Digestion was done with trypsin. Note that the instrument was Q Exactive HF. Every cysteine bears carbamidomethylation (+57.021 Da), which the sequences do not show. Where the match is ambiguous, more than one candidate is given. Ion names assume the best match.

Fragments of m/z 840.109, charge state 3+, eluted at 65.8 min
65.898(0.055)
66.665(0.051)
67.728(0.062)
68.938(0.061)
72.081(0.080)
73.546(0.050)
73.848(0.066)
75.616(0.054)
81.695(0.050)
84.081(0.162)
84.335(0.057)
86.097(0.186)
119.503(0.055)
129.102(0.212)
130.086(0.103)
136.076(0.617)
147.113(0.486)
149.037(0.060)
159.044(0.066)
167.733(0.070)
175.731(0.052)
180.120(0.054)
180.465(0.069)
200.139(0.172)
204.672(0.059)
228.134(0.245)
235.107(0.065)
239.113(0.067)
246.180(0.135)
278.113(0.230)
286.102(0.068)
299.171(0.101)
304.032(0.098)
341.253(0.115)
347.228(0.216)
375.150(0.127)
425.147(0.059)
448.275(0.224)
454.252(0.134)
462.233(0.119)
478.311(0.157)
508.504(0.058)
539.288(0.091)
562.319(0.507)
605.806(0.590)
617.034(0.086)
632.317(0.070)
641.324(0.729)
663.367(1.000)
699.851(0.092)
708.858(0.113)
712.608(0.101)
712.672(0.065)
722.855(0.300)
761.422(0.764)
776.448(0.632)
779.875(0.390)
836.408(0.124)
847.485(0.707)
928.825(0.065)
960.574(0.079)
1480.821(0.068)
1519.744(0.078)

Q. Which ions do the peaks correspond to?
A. 663.367 y6, 641.324 b13++, 847.485 y8, 776.448 y7, 136.076 imm(Y), 605.806 b12++, 562.319 y5, 147.113 y1, 779.875 b15++, 722.855 b14++, 228.134 internal NL, 278.113 internal YN, 448.275 y4, 347.228 y3, 129.102 y1-H2O, 86.097 imm(L/I), 200.139 internal NL-CO, 84.081 imm(K-NH3), 478.311 b4, 246.180 y2, 454.252 b9++, 375.150 internal ASTD, 462.233 internal AYNL, 341.253 b3, 130.086 y1-NH3, 299.171 internal NLA, 539.288 b11-H2O++, 72.081 imm(V), 960.574 y9, 632.317 b13-H2O++, 235.107 internal AY

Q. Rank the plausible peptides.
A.
  KLVHGETAASTDAYNLAITNTTVK (prob. 0.99)

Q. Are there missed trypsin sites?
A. 1 in total, after K1.

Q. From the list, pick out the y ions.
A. y1, y2, y3, y4, y5, y6, y7, y8 and y9.

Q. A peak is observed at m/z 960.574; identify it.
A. m/z 960.574 = y9; the last 9 residues (LAITNTTVK), charge 1+.